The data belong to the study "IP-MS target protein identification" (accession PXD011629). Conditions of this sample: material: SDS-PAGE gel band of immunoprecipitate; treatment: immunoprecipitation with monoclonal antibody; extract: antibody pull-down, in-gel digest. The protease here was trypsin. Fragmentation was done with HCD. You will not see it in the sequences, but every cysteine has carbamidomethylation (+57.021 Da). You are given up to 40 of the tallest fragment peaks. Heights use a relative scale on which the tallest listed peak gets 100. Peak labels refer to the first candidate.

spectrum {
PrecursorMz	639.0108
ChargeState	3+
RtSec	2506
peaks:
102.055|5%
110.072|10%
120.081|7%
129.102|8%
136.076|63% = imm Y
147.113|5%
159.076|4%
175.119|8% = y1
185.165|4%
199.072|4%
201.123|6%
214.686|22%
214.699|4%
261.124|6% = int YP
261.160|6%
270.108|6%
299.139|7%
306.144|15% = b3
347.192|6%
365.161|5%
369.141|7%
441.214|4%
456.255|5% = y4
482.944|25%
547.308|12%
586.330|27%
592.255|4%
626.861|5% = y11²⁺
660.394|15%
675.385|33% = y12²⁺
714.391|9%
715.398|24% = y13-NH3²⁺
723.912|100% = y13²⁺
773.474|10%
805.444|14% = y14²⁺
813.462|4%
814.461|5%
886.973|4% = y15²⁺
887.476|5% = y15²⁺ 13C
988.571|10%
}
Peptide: AAYYPPSQIAQLRPSPR (prob. 90%)
Chemical formula: C87H135N25O24; Precursor error: -0.3 ppm; Share of listed intensity explained: 54%; Protein match: Polyadenylate-binding protein 1 (PABPC1, P11940); Species: Homo sapiens; Order taken from the database: S7-R13, P14-P16